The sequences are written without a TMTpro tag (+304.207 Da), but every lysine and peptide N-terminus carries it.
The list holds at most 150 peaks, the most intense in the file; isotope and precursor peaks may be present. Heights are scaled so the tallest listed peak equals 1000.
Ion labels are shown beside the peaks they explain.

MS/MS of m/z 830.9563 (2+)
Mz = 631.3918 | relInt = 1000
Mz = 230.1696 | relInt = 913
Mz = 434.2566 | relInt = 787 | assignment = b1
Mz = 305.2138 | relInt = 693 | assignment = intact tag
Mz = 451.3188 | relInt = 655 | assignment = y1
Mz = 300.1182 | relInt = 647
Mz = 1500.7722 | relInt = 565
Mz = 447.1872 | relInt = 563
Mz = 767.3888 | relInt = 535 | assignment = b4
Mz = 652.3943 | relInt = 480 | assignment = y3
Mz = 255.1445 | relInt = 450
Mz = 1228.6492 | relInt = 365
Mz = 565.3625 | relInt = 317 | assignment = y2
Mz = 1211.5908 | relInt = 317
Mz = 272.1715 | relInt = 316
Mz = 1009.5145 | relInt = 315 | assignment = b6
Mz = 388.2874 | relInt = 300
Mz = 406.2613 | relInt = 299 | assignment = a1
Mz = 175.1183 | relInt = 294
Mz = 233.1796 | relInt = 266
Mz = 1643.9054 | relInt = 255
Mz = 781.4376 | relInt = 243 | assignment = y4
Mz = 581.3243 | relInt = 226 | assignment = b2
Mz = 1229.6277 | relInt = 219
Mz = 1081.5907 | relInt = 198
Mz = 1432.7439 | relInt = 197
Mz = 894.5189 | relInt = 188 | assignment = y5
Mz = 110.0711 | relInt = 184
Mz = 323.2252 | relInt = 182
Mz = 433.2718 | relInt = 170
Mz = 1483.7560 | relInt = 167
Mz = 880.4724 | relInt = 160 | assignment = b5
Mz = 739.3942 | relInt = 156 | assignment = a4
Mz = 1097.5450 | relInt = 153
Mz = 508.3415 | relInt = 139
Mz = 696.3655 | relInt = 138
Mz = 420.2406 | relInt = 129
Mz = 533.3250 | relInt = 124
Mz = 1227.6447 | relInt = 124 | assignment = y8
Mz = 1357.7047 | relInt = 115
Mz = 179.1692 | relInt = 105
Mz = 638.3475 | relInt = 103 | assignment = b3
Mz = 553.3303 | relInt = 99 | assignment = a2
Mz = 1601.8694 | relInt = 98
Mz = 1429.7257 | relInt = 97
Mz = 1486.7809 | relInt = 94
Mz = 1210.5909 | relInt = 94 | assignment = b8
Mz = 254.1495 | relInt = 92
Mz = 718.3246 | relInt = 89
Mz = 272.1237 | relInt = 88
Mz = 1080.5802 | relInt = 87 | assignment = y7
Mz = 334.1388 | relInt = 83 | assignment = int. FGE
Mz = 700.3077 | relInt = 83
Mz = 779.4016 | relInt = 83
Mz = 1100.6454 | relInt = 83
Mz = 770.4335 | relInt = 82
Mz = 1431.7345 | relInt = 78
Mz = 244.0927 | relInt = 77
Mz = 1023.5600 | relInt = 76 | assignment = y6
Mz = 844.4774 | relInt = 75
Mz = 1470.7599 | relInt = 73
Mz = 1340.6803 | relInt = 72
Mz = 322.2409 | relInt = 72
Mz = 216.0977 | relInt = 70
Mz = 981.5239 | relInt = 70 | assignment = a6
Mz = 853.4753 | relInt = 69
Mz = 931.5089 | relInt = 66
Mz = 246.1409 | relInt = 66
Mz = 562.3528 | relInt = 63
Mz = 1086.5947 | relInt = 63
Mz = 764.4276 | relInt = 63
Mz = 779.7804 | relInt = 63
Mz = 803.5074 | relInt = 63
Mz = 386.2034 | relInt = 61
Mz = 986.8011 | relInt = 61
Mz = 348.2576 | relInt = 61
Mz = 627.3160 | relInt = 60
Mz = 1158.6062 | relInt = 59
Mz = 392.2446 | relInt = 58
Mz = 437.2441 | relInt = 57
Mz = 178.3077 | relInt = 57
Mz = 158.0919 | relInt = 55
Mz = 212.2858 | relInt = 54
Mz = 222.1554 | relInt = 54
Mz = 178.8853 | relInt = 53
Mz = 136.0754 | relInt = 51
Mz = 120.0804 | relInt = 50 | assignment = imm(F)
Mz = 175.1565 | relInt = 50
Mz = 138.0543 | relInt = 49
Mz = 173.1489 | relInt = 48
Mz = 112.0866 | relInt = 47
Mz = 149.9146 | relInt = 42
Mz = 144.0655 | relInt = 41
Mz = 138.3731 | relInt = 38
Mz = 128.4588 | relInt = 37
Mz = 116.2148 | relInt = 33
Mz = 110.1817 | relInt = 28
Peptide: EFGELESNK (prob. 99%)
Modifications: only the fixed ones
Chemical formula: C61[13C]14H119N13[15N]4O24
Backbone bonds with an ion: 8 of 8
Measured neutral mass: 1659.898 Da

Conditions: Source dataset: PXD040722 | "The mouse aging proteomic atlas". organism=Mus musculus. The sample: strain: C57BL/6J; genotype: wild type; mixed in run: ages 6, 15, 24 and 30 months. Proteins were proteolysed with trypsin. Instrument = Orbitrap Fusion Lumos.